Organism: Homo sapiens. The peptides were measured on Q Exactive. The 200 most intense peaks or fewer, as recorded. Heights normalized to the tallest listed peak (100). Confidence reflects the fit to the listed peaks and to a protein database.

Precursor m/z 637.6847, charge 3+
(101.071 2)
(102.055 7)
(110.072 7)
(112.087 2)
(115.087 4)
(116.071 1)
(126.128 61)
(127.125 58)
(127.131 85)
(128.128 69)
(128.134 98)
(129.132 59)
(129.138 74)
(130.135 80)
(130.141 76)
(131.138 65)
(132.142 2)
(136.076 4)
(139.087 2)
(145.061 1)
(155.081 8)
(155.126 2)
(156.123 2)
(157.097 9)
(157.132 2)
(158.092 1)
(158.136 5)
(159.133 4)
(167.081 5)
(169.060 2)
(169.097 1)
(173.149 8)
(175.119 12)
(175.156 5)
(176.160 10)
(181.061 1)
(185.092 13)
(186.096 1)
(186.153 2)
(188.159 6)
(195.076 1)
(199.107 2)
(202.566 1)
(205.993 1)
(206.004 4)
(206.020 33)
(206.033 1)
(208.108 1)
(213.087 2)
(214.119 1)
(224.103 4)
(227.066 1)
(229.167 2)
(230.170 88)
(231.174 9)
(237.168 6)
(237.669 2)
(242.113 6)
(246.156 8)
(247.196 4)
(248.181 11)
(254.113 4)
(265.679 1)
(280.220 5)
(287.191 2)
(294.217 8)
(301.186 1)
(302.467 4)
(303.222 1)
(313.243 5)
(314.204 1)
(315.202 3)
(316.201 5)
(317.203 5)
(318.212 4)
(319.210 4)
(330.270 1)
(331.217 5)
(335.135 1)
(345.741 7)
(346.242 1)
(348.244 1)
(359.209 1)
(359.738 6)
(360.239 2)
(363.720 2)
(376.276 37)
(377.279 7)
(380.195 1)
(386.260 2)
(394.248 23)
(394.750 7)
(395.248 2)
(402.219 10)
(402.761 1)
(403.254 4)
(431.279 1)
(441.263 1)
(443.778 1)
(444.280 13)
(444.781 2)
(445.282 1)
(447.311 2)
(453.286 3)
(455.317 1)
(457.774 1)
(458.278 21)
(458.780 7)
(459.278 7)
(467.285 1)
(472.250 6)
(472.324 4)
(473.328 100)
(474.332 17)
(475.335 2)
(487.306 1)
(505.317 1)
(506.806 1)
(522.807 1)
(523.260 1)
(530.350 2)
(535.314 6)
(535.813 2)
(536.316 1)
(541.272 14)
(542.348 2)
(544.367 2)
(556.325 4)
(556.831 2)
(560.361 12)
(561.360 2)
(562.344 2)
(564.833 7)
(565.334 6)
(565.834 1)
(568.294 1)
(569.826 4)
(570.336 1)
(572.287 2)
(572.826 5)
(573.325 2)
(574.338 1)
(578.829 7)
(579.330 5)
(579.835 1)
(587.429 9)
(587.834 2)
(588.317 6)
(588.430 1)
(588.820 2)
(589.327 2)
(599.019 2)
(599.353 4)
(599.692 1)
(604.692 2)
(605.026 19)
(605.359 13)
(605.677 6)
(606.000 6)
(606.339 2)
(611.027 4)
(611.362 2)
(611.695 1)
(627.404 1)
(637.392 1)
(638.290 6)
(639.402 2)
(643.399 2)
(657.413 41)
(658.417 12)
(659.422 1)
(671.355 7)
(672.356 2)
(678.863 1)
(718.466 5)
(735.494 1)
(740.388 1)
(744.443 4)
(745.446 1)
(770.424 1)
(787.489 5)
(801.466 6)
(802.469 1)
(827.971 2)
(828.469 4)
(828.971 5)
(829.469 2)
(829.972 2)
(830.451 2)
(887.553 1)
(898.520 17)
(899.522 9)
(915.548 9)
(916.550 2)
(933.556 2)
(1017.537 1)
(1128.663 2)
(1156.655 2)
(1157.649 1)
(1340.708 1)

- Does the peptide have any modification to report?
  Yes, the peptide bears a TMT 6/10/11-plex tag on the N-terminus, a TMT 6/10/11-plex tag on K1, phosphorylation on S3 and a TMT 6/10/11-plex tag on K11.

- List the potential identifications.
  [+229.1629]-K[+229.1629]MS[+79.9663]QPGSPSPK[+229.1629]
Confidence: almost certain

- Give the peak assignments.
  {"101.07": "imm. Q", "126.13": "tag reporter", "127.13": "tag reporter", "127.13": "tag reporter", "128.13": "tag reporter", "128.13": "tag reporter", "129.13": "tag reporter", "129.14": "tag reporter", "130.14": "tag reporter", "130.14": "tag reporter", "131.14": "tag reporter", "132.14": "tag reporter M+1", "145.06": "int(GS)", "155.08": "int(PG)", "157.10": "int(SP-CO)", "167.08": "int(SP-H2O)", "185.09": "int(SP)", "186.10": "int(SP) M+1", "224.10": "int(PGS-H2O)", "230.17": "whole tag", "231.17": "whole tag M+1", "237.17": "y2²⁺", "237.67": "y2²⁺ M+1", "242.11": "int(PGS)", "294.22": "b1²⁺", "359.74": "b2²⁺", "360.24": "b2²⁺ M+1", "363.72": "y5-H2O²⁺", "376.28": "y1", "377.28": "y1 M+1", "394.25": "b3-H3PO4²⁺", "394.75": "b3-H3PO4²⁺ M+1", "395.25": "b3-H3PO4²⁺ M+2", "455.32": "y2-H2O", "458.28": "b4-H3PO4²⁺", "458.78": "b4-H3PO4²⁺ M+1", "459.28": "b4-H3PO4²⁺ M+2", "473.33": "y2", "474.33": "y2 M+1", "475.34": "y2 M+2", "506.81": "b5-H3PO4²⁺", "535.31": "b6-H3PO4²⁺", "535.81": "b6-H3PO4²⁺ M+1", "536.32": "b6-H3PO4²⁺ M+2", "542.35": "y3-H2O", "560.36": "y3", "561.36": "y3 M+1", "578.83": "b7-H3PO4²⁺", "579.33": "b7-H3PO4²⁺ M+1", "579.84": "b7-H3PO4²⁺ M+2", "587.43": "b1", "588.43": "b1 M+1", "605.03": "precursor-H3PO4³⁺", "605.36": "precursor-H3PO4³⁺ M+1", "639.40": "y4-H2O", "657.41": "y4", "658.42": "y4 M+1", "659.42": "y4 M+2", "718.47": "b2", "744.44": "y5", "745.45": "y5 M+1", "787.49": "b3-H3PO4", "801.47": "y6", "802.47": "y6 M+1", "898.52": "y7", "899.52": "y7 M+1", "915.55": "b4-H3PO4", "916.55": "b4-H3PO4 M+1", "1156.66": "b7-H3PO4", "1157.65": "b7-H3PO4 M+1"}

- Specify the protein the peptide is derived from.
  Chromodomain-helicase-DNA-binding protein 4 (CHD4, Q14839), residues 1529 to 1539.